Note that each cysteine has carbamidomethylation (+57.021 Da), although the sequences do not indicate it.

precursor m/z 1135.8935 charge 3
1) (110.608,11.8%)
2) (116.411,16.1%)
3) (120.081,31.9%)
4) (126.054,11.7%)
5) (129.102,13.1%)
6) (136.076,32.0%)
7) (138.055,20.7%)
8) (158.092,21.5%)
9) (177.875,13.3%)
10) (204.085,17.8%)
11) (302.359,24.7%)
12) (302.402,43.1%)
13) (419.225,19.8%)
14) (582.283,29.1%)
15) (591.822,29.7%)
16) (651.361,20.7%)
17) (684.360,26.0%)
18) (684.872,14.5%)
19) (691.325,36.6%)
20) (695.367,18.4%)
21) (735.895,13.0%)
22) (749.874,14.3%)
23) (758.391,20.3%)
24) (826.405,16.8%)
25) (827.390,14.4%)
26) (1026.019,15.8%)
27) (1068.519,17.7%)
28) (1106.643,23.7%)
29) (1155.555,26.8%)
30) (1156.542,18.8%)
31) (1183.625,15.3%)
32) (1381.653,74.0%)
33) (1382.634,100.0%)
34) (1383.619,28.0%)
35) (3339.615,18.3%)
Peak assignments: y4 at 419.225; y5 +Y at 582.283; y6 +L at 695.367; y7 +M at 826.405; y10 +GNA at 1068.519; y11 +S at 1155.555; y13 +PE at 1381.653; y13++ at 691.325; b10 at 1106.643; b12++ +NM[Oxidation] at 684.360; y1-H2O at 129.102; a2 at 158.092; imm(F) at 120.081; imm(Y) at 136.076; b12++ isotope at 684.872; y11 isotope at 1156.542; y13 isotope at 1382.634; y13 2nd isotope at 1383.619
Possible identities: {"NAPSLLIHFINM[Oxidation]FLFSYPESGNAMLYSGQK": "90%"}
Formula: C157H233N37O44S2 | Precursor error: +0.4 ppm | Backbone bonds with an ion: 9 of 29 | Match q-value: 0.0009 | Order not fixed by the main ion series: N1-I10, N11-M12, F13-Y17, P18-E19, G21-A23, S27-K30

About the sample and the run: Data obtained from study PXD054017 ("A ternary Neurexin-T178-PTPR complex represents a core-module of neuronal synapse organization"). Species listed for the study: Mus musculus and Rattus norvegicus. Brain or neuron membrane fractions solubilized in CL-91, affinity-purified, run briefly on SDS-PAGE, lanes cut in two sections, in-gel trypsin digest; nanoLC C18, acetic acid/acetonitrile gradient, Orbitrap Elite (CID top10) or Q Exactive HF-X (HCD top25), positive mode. Conditions of this sample: material: brain membrane fraction; treatment: none (input membranes); method: Q Exactive HF-X, HCD top25. enzyme=trypsin. Fragmentation | HCD.